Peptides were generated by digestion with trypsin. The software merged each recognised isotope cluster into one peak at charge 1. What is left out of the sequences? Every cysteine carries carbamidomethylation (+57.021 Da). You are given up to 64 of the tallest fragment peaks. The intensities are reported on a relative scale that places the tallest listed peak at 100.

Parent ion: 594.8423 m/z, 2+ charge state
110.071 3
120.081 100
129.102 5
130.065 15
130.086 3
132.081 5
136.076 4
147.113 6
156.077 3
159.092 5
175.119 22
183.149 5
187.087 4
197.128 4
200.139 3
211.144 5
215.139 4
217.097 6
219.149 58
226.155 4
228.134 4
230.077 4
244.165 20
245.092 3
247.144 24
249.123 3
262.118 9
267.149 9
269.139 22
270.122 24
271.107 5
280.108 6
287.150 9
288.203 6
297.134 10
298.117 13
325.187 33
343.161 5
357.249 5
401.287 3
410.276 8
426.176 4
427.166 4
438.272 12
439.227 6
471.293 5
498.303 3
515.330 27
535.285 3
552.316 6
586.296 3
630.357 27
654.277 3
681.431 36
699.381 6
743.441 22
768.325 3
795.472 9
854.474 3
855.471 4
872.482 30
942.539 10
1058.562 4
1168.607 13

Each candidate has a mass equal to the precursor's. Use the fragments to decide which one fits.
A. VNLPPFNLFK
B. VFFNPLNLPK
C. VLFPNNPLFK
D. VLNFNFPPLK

Candidate B. For the b and y ions, the match counts are 1 for A, 8 for B, 1 for C and 2 for D.

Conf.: high, 99%
Peaks accounted for: 147.113 y1 | 244.165 y2 | 357.249 y3 | 471.293 y4 | 681.431 y6 | 795.472 y7 | 942.539 y8 | 247.144 b2 | 129.102 y1-H2O | 130.086 y1-NH3 | 226.155 y2-H2O | 219.149 a2 | 325.187 NPL internal | 438.272 PLNL internal | 439.227 NPLN internal | 120.081 F immonium